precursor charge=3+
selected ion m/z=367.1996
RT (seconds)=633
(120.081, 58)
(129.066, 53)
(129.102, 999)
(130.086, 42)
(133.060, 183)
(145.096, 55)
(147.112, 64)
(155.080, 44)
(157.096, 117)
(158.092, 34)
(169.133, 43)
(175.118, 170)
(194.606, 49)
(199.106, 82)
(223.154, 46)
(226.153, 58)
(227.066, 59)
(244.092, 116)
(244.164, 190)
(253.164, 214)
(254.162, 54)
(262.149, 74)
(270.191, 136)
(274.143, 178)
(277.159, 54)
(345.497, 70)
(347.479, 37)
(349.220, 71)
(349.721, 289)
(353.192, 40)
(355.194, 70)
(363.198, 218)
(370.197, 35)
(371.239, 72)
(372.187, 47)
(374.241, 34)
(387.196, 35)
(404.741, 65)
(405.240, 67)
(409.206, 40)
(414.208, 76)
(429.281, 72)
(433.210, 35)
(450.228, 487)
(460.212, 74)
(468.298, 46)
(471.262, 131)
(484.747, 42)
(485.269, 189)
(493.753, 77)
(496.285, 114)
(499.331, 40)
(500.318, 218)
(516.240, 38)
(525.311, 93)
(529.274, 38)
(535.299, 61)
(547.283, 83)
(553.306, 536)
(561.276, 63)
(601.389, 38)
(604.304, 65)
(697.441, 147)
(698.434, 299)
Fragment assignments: {"y1+": 175.118, "y2+": 262.149, "y3+": 363.198, "y4+": 450.228, "y5+": 547.283, "y5++": 274.143, "y6+": 604.304, "y9++": 493.753, "b2+": 270.191, "b4+": 496.285, "b5+": 553.306, "b5++": 277.159, "y1-NH3+": 158.092, "y5-H2O+": 529.274, "y9-H2O++": 484.747, "b2-NH3+": 253.164, "b5-H2O+": 535.299, "a5+": 525.311}
Sequence: LRPEGPSTSR (very strong, 99%)
Modified residues: none
Bonds covered: 8 of 9

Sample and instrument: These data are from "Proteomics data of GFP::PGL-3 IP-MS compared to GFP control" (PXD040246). Sample from Caenorhabditis elegans. Recorded for this sample: material: embryos; treatment: heat stress (26 °C); extract: GFP-Trap immunoprecipitation. The proteins had been digested by trypsin. Data were collected with HCD fragmentation on Orbitrap Exploris 480.